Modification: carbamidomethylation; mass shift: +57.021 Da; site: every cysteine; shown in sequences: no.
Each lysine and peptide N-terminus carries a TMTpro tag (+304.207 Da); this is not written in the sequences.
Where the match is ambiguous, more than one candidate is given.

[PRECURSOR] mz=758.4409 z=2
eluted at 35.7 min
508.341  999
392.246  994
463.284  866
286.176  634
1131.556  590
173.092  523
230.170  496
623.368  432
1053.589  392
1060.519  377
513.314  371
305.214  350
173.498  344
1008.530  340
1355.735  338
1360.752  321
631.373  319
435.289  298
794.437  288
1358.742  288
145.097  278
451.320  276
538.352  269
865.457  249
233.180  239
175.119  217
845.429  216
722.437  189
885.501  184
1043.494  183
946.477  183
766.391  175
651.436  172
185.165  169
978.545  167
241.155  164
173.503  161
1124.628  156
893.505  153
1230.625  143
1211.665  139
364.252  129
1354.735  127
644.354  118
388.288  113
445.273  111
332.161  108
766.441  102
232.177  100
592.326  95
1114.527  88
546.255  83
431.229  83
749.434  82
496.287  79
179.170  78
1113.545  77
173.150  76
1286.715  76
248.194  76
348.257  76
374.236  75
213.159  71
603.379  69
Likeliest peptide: SAPAYVDGK (probable)
Formula: C56[13C]14H112N12[15N]4O20 | Precursor mass error: +5.4 ppm | Cleavages seen: 7 of 8 | Observed mass: 1514.867 Da | Stretches of unproven order: P3-A4
Assigned peaks: 451.320 y1; 508.341 y2; 623.368 y3; 722.437 y4; 885.501 y5; 1053.589 y7; 1124.628 y8; 392.246 b1; 463.284 b2; 631.373 b4; 794.437 b5; 893.505 b6; 1008.530 b7; 445.273 b2-18; 364.252 a1; 435.289 a2; 603.379 a4; 766.441 a5; 749.434 precursor-18^2+; 332.161 int PAY; 431.229 int PAYV; 546.255 int PAYVD; 305.214 intact tag
Probably mixed in: SAESSVISK (2+), giving 538.352 y2; 592.326 b3; 651.436 y3; 766.391 b5; 865.457 b6; 978.545 b7

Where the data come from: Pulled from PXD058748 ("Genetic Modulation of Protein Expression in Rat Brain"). Species: Rattus norvegicus. Sample conditions: material: whole brain. Protease: trypsin. Recorded with HCD fragmentation (instrument: Orbitrap Fusion).